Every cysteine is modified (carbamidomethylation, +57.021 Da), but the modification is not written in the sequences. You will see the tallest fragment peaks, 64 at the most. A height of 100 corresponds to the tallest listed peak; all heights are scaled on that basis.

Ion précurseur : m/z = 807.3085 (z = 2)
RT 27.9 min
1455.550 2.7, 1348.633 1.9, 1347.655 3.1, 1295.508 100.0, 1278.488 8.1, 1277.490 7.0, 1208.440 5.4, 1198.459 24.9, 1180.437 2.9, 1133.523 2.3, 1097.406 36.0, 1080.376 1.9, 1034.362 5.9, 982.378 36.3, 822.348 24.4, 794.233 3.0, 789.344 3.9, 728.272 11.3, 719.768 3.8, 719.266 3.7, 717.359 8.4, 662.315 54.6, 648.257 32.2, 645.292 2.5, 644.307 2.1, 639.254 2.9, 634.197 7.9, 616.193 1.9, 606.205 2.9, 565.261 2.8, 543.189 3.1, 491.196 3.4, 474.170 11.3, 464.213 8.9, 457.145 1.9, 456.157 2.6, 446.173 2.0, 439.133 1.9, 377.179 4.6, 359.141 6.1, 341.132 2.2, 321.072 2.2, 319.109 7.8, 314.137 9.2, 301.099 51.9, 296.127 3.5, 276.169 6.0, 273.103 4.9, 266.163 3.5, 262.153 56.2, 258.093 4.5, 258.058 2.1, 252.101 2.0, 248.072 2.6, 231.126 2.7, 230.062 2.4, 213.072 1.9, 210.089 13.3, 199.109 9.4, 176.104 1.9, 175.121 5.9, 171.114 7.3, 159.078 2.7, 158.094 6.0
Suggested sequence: ASCPTDCCPTSDSR (0.99)
PTMs: only the fixed ones; Chemical formula: C59H96N20O27S3; Calculated mass: 1612.5916 Da; Share of listed intensity explained: 86%; Bond coverage: 12 of 13; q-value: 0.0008; Order not fixed by the main ion series: A1-S2
Assignments:
| m/z | ion |
|---|---|
| 175.121 | y1 |
| 262.153 | y2 |
| 377.179 | y3 |
| 464.213 | y4 |
| 565.261 | y5 |
| 662.315 | y6 |
| 822.348 | y7 |
| 982.378 | y8 |
| 1097.406 | y9 |
| 1198.459 | y10 |
| 1295.508 | y11 |
| 648.257 | y11(2+) |
| 1455.550 | y12 |
| 728.272 | y12(2+) |
| 159.078 | b2 |
| 319.109 | b3 |
| 158.094 | y1-17 |
| 644.307 | y6-18 |
| 645.292 | y6-17 |
| 1080.376 | y9-17 |
| 1180.437 | y10-18 |
| 1277.490 | y11-18 |
| 1278.488 | y11-17 |
| 639.254 | y11-18(2+) |
| 719.266 | y12-18(2+) |
| 301.099 | b3-18 |
| 171.114 | internal PT-28 |
| 199.109 | internal PT |
| 230.062 | internal SC-18 |
| 248.072 | internal SC |
| 258.093 | internal CP |
| 296.127 | internal PTD-18 |
| 314.137 | internal PTD |
| 321.072 | internal CC |
| 341.132 | internal CPT-18 |
| 359.141 | internal CPT |
| 446.173 | internal SCPT |
| 474.170 | internal CPTD |
| 634.197 | internal PTDCC |
| 719.768 | y12-18(2+) isotope |

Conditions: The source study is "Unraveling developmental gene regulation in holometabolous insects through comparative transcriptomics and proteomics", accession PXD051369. Taxonomy: Bombyx mori. Sample conditions: material: whole animal; time: egg, freshly laid (white); stage: egg. The digesting enzyme was trypsin. How were the spectra acquired? On Orbitrap Exploris 480, using HCD.